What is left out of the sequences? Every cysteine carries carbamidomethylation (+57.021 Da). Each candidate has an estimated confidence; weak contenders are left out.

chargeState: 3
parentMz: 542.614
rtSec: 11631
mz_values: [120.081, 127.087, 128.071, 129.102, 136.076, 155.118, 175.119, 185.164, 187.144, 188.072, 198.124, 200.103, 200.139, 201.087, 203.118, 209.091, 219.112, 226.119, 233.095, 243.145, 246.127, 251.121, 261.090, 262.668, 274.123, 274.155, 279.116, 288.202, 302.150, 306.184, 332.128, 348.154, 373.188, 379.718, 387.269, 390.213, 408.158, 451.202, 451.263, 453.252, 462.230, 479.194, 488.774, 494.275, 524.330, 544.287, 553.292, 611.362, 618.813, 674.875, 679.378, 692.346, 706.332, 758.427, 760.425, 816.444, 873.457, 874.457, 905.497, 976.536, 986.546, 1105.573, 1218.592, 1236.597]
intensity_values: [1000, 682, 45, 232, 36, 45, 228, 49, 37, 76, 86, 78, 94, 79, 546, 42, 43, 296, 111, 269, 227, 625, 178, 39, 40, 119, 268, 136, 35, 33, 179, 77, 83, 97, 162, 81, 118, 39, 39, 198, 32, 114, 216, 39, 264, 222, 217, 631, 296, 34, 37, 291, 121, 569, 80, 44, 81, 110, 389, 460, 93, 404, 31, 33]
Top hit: (carb)-AKFMEAFFSHVLR (99%)
PTMs: carbamylation on the N-terminus
Calculated mass: 1624.8184 Da
Explained intensity: 72%
Species: Homo sapiens
Residues the ladder does not order: A1-K2
Ion assignments:
- 120.081: F immonium
- 175.119: y1
- 201.087: internal-EA
- 219.112: internal-AF
- 226.119: b2-NH3
- 233.095: internal-ME-CO
- 243.145: b2
- 251.121: internal-FM-CO
- 261.090: internal-ME
- 262.668: y4²⁺
- 279.116: internal-FM
- 288.202: y2
- 306.184: y5²⁺
- 332.128: internal-MEA
- 348.154: internal-EAF
- 373.188: b3-NH3
- 379.718: y6²⁺
- 387.269: y3
- 390.213: b3
- 408.158: internal-FME
- 453.252: y7²⁺
- 479.194: internal-FMEA
- 488.774: y8²⁺
- 524.330: y4
- 544.287: y9-H2O²⁺
- 553.292: y9²⁺
- 611.362: y5
- 618.813: y10²⁺
- 692.346: y11²⁺
- 758.427: y6
- 905.497: y7
- 976.536: y8
- 1105.573: y9

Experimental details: This sample is of Homo sapiens origin. Experimental condition: strain: LoVo. Protein cleavage by trypsin. For these spectra the fragmentation method was HCD.